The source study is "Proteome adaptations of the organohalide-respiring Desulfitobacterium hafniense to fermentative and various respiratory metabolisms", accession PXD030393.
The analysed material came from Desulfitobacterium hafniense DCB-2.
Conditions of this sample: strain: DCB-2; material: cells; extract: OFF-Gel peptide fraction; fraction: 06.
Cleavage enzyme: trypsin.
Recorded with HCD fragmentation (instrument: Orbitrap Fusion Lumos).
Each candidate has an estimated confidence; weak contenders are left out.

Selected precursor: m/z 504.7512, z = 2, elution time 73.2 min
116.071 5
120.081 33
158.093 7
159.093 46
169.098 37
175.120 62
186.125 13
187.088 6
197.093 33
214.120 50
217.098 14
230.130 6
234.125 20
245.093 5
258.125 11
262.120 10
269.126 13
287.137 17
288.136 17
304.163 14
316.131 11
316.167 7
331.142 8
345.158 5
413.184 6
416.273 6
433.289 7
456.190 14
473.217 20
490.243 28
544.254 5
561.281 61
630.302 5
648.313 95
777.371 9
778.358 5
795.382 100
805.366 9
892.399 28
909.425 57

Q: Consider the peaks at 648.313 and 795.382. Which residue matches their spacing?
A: Delta = 147.069; match: phenylalanine (F) (residue mass 147.068).

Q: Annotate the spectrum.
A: y1+ = 175.120; y2+ = 304.163; y3+ = 490.243; y4+ = 561.281; y5+ = 648.313; y6+ = 795.382; y7+ = 909.425; b2+ = 214.120; y1-NH3+ = 158.093; y2-NH3+ = 287.137; y3-NH3+ = 473.217; y4-NH3+ = 544.254; y5-H2O+ = 630.302; y6-H2O+ = 777.371; y6-NH3+ = 778.358; y7-NH3+ = 892.399; b2-NH3+ = 197.093; a2+ = 186.125; int AW-CO = 230.130; int NF-CO = 234.125; int AW = 258.125; int NF = 262.120; int WE-CO = 288.136; int WE = 316.131; int SAW = 345.158; immonium F = 120.081; immonium W = 159.093

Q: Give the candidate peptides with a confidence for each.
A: VNFSAWER
Posterior probability: 0.99

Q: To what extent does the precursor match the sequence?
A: Calculated m/z 504.7485 implies an error of +5.3 ppm.

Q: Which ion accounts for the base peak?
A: Identity of m/z 795.382: y6+ - the last 6 residues (FSAWER), charge 1+.

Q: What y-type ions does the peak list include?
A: y1, y2, y3, y4, y5, y6 and y7.